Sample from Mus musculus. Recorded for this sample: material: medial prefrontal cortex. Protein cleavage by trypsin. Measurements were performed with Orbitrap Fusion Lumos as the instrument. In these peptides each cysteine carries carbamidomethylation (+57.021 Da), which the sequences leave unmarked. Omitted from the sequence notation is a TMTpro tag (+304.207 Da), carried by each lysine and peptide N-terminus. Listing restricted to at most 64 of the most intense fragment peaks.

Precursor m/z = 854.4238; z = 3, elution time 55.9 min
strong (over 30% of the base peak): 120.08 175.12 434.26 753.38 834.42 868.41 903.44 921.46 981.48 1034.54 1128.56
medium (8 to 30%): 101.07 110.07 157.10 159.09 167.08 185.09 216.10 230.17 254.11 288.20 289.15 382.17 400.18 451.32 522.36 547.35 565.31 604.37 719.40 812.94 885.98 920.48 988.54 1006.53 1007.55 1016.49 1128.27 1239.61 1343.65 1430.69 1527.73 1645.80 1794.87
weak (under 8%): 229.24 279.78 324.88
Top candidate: ELGDDSLPSSQFLDGMNYLR
Confidence: 99%
Competing matches: -
Molecular formula: C105[13C]7H174N26[15N]2O38S | Error: +2.2 ppm | Share of listed intensity explained: 75%
Fragment annotation:
ion	m/z
y1 +R	175.12
y2 +L	288.20
y4 +NY	565.31
y6 +GM	753.38
y7 +D	868.41
y8 +L	981.48
y9 +F	1128.56
y11 +SQ	1343.65
y12 +S	1430.69
y13 +P	1527.73
b1 +E	434.26
b2 +L	547.35
b3 +G	604.37
b4 +D	719.40
b5 +D	834.42
b6 +S	921.46
b7 +L	1034.54
b6-H2O	903.44
int(PS-CO)	157.10
int(PS-H2O)	167.08
int(PS)	185.09
int(SQ)	216.10
int(PSSQ)	400.18
imm Q	101.07
imm F	120.08